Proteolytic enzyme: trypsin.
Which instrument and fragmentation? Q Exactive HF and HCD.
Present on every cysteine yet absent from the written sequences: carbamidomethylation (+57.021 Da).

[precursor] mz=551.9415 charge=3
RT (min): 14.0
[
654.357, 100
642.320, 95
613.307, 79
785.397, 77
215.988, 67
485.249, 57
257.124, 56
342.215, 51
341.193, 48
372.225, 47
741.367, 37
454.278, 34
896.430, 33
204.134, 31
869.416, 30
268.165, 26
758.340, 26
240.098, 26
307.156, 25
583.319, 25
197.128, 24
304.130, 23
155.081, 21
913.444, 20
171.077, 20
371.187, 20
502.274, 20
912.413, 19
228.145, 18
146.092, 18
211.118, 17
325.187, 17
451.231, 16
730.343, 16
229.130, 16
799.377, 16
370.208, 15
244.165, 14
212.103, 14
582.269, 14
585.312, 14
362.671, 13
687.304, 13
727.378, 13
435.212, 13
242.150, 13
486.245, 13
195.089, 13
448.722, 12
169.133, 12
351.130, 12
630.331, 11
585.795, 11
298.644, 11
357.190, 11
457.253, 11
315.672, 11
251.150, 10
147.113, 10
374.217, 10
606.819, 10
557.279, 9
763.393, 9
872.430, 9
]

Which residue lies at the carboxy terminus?
Residue: lysine (K).

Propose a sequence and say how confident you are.
  AREQQQQMAELHGK [very strong, 99%]

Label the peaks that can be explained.
654.36 y6, 613.31 b5, 785.40 y7, 485.25 b4, 257.12 QQ internal, 341.19 y3, 741.37 b6, 454.28 y4, 896.43 y8-NH3, 204.13 y2, 869.42 b7, 307.16 b5²⁺, 583.32 y5, 371.19 b6²⁺, 228.15 b2, 211.12 b2-NH3, 451.23 AELH internal, 229.13 QQ-CO internal, 585.31 a5, 362.67 b6-NH3²⁺, 435.21 b7²⁺, 195.09 HG internal, 448.72 y8-NH3²⁺, 298.64 b5-NH3²⁺, 357.19 b3, 457.25 a4, 251.15 LH internal, 147.11 y1

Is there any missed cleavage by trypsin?
1, on the C-terminal side of R2.